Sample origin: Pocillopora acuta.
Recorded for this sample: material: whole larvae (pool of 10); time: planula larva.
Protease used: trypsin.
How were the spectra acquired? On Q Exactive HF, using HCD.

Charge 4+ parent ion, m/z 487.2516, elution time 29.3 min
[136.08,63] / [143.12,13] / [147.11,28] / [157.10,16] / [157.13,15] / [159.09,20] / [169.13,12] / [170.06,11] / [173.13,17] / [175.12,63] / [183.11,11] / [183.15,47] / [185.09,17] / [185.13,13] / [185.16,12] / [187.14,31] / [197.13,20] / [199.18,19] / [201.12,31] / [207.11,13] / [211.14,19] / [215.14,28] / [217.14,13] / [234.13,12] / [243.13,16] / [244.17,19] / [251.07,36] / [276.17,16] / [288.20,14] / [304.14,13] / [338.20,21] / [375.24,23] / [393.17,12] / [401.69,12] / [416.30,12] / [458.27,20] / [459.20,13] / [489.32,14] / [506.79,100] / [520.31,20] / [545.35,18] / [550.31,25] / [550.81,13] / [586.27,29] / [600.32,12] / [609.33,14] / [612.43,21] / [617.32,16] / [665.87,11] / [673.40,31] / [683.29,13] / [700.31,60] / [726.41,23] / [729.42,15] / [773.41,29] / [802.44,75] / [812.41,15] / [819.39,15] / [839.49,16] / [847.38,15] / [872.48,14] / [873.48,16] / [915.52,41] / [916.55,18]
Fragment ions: 175.12 (y1+ +R), 416.30 (y3+ +LK), 545.35 (y4+ +E), 673.40 (y5+ +Q), 802.44 (y6+ +E), 915.52 (y7+ +L), 458.27 (y7++), 506.79 (y8++ +P), 338.20 (y8+++), 550.31 (y9++ +S), 586.27 (b4+), 700.31 (b5+ +N), 847.38 (b6+ +F), 683.29 (b5-NH3+), 459.20 (b7-NH3++), 819.39 (a6+), 159.09 (Imm-W)
Possible peptides:
  WRQDNFSPLEQELKR | 0.99
Mods: none
Elemental formula: C86H132N26O26
Monoisotopic mass: 1944.9806 Da
Precursor mass error: -1.7 ppm
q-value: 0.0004